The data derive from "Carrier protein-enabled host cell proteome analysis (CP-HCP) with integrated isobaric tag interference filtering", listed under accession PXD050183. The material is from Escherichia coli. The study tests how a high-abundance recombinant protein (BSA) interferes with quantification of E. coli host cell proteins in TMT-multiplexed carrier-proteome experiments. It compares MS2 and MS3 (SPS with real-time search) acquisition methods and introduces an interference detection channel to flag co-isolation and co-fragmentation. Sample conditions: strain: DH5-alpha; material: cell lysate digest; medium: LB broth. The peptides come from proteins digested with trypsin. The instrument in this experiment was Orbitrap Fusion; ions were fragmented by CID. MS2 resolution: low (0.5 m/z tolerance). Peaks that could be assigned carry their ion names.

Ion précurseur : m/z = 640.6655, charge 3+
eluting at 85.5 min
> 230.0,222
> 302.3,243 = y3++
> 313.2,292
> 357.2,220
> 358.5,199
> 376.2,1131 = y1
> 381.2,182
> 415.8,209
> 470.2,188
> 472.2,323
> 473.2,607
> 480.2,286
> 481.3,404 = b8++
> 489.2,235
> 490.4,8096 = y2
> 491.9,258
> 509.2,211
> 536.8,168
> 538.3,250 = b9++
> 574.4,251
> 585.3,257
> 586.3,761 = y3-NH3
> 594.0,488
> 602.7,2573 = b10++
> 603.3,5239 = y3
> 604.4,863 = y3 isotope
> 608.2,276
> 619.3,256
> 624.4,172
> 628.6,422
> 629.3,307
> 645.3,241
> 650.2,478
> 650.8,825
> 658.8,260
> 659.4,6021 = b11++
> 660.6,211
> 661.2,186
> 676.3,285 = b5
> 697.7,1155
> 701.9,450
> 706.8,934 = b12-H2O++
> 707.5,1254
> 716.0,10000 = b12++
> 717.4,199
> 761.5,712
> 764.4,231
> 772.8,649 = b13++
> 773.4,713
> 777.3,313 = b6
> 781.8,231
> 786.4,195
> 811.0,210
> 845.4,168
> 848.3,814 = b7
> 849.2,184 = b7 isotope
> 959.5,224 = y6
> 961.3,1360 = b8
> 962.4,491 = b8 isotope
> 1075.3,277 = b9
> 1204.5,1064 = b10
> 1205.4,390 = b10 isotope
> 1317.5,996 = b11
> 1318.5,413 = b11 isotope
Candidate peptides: {"HEDMYTAINELINK(tmt)": 0.99}
Precursor error: +4.4 ppm
Cleavages seen: 9 of 13
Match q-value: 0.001
Protein's organism: Escherichia coli
Observed mass: 1918.975 Da
Order not fixed by the main ion series: H1-Y5